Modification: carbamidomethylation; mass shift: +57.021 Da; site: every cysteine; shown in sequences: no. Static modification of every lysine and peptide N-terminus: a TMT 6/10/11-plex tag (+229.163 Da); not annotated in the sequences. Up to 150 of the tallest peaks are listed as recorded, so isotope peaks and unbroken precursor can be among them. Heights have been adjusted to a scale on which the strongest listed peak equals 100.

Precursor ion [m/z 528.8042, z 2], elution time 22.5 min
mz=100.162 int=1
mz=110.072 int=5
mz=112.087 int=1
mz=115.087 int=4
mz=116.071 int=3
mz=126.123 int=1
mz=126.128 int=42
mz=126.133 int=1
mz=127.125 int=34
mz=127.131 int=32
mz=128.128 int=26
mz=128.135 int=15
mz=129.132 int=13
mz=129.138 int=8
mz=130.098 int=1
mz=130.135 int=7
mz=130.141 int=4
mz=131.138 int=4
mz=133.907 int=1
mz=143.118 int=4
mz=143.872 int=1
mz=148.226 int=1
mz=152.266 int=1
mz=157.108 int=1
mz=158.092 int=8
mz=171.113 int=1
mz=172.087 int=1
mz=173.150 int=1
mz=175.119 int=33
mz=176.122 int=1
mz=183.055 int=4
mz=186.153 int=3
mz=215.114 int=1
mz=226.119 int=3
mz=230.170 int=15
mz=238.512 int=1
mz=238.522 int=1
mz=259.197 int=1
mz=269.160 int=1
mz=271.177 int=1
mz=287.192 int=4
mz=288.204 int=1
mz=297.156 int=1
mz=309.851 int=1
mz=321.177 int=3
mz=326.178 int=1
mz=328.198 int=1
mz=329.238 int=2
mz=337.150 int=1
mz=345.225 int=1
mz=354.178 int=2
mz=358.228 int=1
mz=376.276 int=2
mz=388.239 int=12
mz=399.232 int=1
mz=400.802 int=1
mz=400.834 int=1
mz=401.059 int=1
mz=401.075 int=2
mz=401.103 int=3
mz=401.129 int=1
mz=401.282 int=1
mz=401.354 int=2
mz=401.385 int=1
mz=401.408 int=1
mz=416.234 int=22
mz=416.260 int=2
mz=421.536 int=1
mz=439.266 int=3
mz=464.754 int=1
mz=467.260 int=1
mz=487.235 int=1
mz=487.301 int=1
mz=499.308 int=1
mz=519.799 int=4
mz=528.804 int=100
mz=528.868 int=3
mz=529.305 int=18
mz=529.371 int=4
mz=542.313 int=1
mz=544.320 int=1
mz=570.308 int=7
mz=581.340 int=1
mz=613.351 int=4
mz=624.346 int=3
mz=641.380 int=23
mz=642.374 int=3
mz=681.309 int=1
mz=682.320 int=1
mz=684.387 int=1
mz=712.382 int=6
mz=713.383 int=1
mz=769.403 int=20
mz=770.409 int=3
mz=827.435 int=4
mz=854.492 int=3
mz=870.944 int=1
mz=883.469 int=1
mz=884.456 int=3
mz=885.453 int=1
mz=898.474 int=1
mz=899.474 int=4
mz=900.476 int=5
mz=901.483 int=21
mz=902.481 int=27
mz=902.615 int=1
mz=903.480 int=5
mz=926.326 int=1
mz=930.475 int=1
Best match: GEPGAAGIR - almost certain
Mods: only the fixed ones
Precursor mass error: +1.1 ppm
Matched intensity: 73%
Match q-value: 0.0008
Protein: Complement C1q subcomponent subunit A (C1qa, P31720)
Measured neutral mass: 1055.594 Da
Order not fixed by the main ion series: none
Peak labels:
- 112.087: imm(R-NH3)
- 126.123: reporter ion
- 126.128: reporter ion
- 126.133: reporter ion
- 127.125: reporter ion
- 127.131: reporter ion
- 128.128: reporter ion
- 128.135: reporter ion
- 129.132: reporter ion
- 129.138: reporter ion
- 130.135: reporter ion
- 130.141: reporter ion
- 131.138: reporter ion
- 143.118: internal-GI-CO
- 157.108: y(1)-H2O
- 158.092: y(1)-NH3
- 171.113: internal-GI
- 175.119: y(1)
- 176.122: y(1) isotope
- 226.119: internal-PGA
- 230.170: whole tag
- 259.197: a(1)
- 271.177: y(2)-NH3
- 287.192: b(1)
- 288.204: y(2)
- 297.156: internal-PGAA
- 328.198: y(3)-NH3
- 345.225: y(3)
- 354.178: internal-PGAAG
- 388.239: a(2)
- 399.232: y(4)-NH3
- 416.234: b(2)
- 416.260: y(4)
- 467.260: internal-PGAAGI
- 487.301: y(5)
- 519.799: precursor-H2O 2+
- 528.804: precursor 2+
- 529.305: precursor 2+ isotope
- 542.313: a(4)
- 544.320: y(6)
- 570.308: b(4)
- 624.346: y(7)-NH3
- 684.387: a(6)
- 712.382: b(6)
- 713.383: b(6) isotope
- 769.403: b(7)
- 770.409: b(7) isotope

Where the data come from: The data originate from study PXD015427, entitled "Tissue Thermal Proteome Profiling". The biological material was derived from Rattus norvegicus. Protein digestion was performed with trypsin. Peptides were fragmented with HCD and the spectra were recorded on Q Exactive.